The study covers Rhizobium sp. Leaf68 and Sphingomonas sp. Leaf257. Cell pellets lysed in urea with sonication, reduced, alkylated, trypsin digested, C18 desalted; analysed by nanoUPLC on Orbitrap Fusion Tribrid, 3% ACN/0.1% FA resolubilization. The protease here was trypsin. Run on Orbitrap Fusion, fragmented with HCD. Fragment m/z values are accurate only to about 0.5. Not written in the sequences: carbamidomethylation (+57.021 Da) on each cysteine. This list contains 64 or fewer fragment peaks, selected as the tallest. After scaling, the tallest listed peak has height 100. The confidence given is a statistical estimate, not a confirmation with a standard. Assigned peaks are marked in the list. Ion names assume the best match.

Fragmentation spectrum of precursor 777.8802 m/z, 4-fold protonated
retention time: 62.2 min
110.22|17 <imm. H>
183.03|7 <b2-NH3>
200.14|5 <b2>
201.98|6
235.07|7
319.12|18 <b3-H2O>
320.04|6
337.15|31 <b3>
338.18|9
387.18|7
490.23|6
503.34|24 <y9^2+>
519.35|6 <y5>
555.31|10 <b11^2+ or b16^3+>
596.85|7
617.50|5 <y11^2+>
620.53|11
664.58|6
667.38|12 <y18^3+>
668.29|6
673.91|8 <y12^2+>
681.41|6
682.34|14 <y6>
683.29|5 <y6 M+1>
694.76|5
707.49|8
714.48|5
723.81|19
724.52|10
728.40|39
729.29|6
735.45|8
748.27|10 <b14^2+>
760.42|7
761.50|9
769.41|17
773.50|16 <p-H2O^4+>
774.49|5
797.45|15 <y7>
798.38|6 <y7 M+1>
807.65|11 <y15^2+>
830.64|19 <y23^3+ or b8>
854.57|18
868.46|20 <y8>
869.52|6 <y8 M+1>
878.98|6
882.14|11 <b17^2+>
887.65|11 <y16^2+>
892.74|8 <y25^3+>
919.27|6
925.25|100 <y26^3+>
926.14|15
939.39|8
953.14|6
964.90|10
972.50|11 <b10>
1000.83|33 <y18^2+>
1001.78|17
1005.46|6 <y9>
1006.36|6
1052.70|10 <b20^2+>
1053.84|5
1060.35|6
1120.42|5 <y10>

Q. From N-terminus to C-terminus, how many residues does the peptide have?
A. 29 amino acid residues.

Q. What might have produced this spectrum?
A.
1) AQHPDAPIAAHPECPAVILDHADYVGSTR, probability 0.99

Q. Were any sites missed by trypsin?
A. Missed sites: 0.

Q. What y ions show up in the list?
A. y5, y6, y7, y8, y9, y10, y11, y12, y15, y16, y18, y25 and y26.

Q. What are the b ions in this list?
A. b2, b3, b10, b14, b17 and b20.

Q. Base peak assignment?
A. m/z 925.25 = y26^3+; the last 26 residues (PDAPIAAHPECPAVILDHADYVGSTR), charge 3+.